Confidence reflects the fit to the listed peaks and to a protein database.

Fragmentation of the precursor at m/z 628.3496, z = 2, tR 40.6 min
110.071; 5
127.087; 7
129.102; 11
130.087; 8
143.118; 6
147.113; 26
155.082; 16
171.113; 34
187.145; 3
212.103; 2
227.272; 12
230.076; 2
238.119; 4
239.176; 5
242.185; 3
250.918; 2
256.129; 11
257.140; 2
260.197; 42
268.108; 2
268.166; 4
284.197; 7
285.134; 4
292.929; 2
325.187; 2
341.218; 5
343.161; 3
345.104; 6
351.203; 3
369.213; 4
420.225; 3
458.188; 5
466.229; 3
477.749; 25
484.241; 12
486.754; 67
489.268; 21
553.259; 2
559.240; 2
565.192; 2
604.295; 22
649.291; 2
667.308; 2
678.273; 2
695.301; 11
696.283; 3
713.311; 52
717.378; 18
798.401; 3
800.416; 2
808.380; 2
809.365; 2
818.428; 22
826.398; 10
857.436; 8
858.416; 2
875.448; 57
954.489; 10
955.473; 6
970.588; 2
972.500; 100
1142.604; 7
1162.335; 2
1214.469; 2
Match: IGLPGTIDNDIK (confidence 99%)
PTMs: none; Theoretical neutral mass: 1254.6820 Da; Precursor error: +2.1 ppm; Intensity explained: 79%; Bond coverage: 10 of 11; Neutral mass: 1254.685 Da; Cleavage: one end was not made by the enzyme
Identified fragments:
147.113,y1
260.197,y2
489.268,y4
604.295,y5
717.378,y6
818.428,y7
875.448,y8
972.500,y9
486.754,y9++
1142.604,y11
171.113,b2
284.197,b3
129.102,y1-H2O
130.087,y1-NH3
242.185,y2-H2O
800.416,y7-H2O
857.436,y8-H2O
858.416,y8-NH3
954.489,y9-H2O
955.473,y9-NH3
477.749,y9-H2O++
143.118,a2
127.087,int PG-CO
155.082,int PG
230.076,int DN
238.119,int PGT-H2O
256.129,int PGT
268.166,int GLP
325.187,int GLPG
343.161,int IDN
345.104,int DND
369.213,int LPGT
458.188,int IDND
484.241,int PGTID

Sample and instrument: Enzyme: trypsin. Fragmentation: HCD.